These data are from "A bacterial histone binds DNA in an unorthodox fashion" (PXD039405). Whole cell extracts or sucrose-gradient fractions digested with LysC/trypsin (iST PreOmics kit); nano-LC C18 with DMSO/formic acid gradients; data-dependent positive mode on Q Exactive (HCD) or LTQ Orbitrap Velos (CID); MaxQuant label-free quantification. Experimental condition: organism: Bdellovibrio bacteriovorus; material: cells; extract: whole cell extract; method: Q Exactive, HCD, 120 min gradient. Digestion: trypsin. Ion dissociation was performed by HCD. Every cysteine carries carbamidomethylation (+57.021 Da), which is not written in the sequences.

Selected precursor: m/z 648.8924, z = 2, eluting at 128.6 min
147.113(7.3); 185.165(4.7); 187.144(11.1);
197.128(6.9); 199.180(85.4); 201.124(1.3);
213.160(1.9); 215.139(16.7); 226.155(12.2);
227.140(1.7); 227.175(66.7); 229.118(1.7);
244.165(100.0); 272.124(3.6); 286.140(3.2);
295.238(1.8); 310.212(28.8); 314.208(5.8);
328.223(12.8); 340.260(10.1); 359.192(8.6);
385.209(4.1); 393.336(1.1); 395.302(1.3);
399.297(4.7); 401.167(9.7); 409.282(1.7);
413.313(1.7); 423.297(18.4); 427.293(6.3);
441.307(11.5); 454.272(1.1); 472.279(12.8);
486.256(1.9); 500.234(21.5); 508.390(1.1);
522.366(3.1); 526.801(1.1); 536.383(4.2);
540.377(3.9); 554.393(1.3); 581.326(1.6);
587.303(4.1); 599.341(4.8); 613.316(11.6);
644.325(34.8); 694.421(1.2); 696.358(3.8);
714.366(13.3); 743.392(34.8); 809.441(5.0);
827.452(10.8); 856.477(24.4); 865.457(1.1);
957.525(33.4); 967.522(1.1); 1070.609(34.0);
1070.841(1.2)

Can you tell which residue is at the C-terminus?
K (lysine).

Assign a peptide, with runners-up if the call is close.
  LILTLVGDLDPK (confident)

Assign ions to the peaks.
y2 244.165; a2 199.180; b2 227.175; y6 644.325; y7 743.392; y10 1070.609; y9 957.525; internal-ILT-H2O 310.212; y8 856.477; b4-H2O 423.297; internal-LT 215.139; y4 472.279; internal-ILT 328.223; y2-H2O 226.155; b4 441.307; internal-LT-CO 187.144; b3 340.260; internal-GDLD 401.167; y3 359.192; y1 147.113; internal-LT-H2O 197.128; internal-LTLV 427.293; internal-TLV 314.208; internal-LV-CO 185.165; b5-H2O 536.383; internal-LVGD 385.209; y5 587.303; internal-VGD 272.124; internal-GDL 286.140; internal-LV 213.160; internal-DL 229.118; y2-NH3 227.140; a4 413.313; internal-DL-CO 201.124; b5 554.393; y10-H2O 2+ 526.801

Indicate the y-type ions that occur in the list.
y1, y2, y3, y4, y5, y6, y7, y8, y9 and y10.